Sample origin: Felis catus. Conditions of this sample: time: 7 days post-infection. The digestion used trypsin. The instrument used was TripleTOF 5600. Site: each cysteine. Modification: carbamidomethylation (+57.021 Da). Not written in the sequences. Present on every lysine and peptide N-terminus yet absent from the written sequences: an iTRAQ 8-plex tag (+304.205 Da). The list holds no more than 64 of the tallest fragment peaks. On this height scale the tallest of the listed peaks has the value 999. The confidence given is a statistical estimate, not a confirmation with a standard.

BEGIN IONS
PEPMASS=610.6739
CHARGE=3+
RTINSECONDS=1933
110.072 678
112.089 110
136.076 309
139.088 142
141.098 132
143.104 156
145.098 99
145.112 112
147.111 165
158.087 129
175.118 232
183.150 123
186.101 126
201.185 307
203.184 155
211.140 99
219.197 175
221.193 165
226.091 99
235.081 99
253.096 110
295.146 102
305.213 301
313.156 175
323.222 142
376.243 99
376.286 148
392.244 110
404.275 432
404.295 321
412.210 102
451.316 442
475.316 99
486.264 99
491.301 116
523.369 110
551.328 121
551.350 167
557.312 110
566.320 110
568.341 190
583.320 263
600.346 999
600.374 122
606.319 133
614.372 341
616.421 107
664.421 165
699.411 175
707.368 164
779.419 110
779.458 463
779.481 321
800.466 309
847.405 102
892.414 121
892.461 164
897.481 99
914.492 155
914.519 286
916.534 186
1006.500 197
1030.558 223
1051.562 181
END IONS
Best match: VFLDHNTVPNTLR
Match confidence: high, 99%
Molecular formula: C75[13C]7H132N23[15N]O23
Monoisotopic mass: 1829.0102 Da
Mass error: -5.7 ppm
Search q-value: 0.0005
Species: Felis catus
Identified fragments: y5 at 600.35; Imm-H at 110.07; b4 at 779.46; b1 at 404.28; y7 at 800.47; intact tag at 305.21; y8 at 914.52; y5-17 at 583.32; y1 at 175.12; b6 at 1030.56; b5 at 916.53; y9 at 1051.56; y6 at 699.41; b2 at 551.35; b3 at 664.42; a1 at 376.29; b7-18^2 at 557.31; y8-17 at 897.48; y4-17 at 486.26